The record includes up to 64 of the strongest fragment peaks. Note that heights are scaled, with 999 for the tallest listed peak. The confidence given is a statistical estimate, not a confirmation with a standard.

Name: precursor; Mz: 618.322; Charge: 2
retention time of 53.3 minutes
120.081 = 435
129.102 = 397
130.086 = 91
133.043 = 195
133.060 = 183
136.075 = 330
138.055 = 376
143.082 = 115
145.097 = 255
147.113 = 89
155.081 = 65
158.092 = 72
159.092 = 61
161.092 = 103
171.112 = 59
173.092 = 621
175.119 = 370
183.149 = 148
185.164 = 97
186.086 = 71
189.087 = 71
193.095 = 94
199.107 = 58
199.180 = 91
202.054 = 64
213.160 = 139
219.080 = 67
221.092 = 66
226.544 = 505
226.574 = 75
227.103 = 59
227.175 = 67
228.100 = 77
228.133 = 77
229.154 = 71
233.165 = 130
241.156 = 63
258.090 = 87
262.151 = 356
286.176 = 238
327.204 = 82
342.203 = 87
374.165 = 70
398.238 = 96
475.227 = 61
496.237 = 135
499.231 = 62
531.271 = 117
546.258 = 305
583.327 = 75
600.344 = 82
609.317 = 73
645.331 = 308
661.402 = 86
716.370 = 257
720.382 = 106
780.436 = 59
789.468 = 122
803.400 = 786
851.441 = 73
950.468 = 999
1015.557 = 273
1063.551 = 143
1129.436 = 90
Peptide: TAIFSAVANGER [0.99]
Modifications: none | Chemical formula: C53H86N16O18 | Explained intensity: 46% | Measured neutral mass: 1234.629 Da
Identified fragments:
120.081 = 435 imm(F)
129.102 = 397 unassigned
130.086 = 91 unassigned
133.043 = 195 unassigned
133.060 = 183 unassigned
136.075 = 330 unassigned
138.055 = 376 unassigned
143.082 = 115 unassigned
145.097 = 255 a2
147.113 = 89 unassigned
155.081 = 65 b2-18
158.092 = 72 y1-17
159.092 = 61 unassigned
161.092 = 103 unassigned
171.112 = 59 AV internal
173.092 = 621 b2
175.119 = 370 y1
183.149 = 148 unassigned
185.164 = 97 unassigned
186.086 = 71 AN internal
189.087 = 71 unassigned
193.095 = 94 unassigned
199.107 = 58 unassigned
199.180 = 91 unassigned
202.054 = 64 unassigned
213.160 = 139 unassigned
219.080 = 67 unassigned
221.092 = 66 unassigned
226.544 = 505 unassigned
226.574 = 75 unassigned
227.103 = 59 unassigned
227.175 = 67 unassigned
228.100 = 77 unassigned
228.133 = 77 unassigned
229.154 = 71 unassigned
233.165 = 130 unassigned
241.156 = 63 unassigned
258.090 = 87 unassigned
262.151 = 356 unassigned
286.176 = 238 b3
327.204 = 82 unassigned
342.203 = 87 unassigned
374.165 = 70 unassigned
398.238 = 96 unassigned
475.227 = 61 y4
496.237 = 135 unassigned
499.231 = 62 unassigned
531.271 = 117 unassigned
546.258 = 305 y5
583.327 = 75 unassigned
600.344 = 82 unassigned
609.317 = 73 prec-18(2+)
645.331 = 308 y6
661.402 = 86 unassigned
716.370 = 257 y7
720.382 = 106 unassigned
780.436 = 59 unassigned
789.468 = 122 unassigned
803.400 = 786 y8
851.441 = 73 unassigned
950.468 = 999 y9
1015.557 = 273 unassigned
1063.551 = 143 y10
1129.436 = 90 unassigned

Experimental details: The biological material was derived from Fervidobacterium changbaicum. Sample conditions: strain: CBS-1; genome: CP026721. The digestion used trypsin. The mass spectrometer was Orbitrap Exploris 480.